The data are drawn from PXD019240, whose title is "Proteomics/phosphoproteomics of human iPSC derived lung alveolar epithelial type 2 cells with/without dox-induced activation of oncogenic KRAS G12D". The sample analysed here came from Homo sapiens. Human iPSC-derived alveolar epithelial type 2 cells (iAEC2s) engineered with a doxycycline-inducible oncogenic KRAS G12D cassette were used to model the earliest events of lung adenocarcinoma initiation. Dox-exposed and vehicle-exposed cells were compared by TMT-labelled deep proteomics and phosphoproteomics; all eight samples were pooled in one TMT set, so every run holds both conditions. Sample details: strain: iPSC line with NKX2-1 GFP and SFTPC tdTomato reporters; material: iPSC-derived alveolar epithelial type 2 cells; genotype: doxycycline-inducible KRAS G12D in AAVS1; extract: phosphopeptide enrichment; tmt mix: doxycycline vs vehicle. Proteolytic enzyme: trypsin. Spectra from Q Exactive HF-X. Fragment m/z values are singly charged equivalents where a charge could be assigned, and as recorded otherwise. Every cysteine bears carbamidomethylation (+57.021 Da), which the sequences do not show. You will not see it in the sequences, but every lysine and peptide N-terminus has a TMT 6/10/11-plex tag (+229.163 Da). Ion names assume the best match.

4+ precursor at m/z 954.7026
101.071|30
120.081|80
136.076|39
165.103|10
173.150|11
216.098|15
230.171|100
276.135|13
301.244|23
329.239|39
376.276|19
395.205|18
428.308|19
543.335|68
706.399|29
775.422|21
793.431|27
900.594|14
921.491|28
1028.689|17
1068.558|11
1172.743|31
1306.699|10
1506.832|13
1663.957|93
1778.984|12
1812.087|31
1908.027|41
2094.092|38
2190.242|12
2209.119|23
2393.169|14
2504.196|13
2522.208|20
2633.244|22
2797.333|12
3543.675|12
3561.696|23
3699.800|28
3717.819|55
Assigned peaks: 101.071 is Q immonium; 120.081 is F immonium; 136.076 is Y immonium; 216.098 is int. SQ; 230.171 is tag ion; 276.135 is int. QF; 301.244 is a1; 329.239 is b1; 376.276 is y1; 428.308 is b2; 543.335 is b3; 706.399 is b4; 775.422 is b5-H2O; 793.431 is b5; 921.491 is b6; 1028.689 is y5; 1068.558 is b7; 1172.743 is y7; 1663.957 is y11; 1778.984 is y12; 1908.027 is y13; 2094.092 is y15; 2209.119 is y16; 2393.169 is y18-H3PO4; 2522.208 is y19-H3PO4; 2797.333 is y21-H3PO4
Interpretation: VVDYSQFQES[Phospho]DDADEDYGRDSGPPTKK
Reliability: 0.99
Elemental formula: C153[13C]12H251N37[15N]3O61P | Matched intensity: 76% | Protein: Nuclear ubiquitous casein and cyclin-dependent kinase substrate 1 (NUCKS1, Q9H1E3) | Position in protein: 10-36 | Organism: Homo sapiens | Precursor neutral mass: 3814.781 Da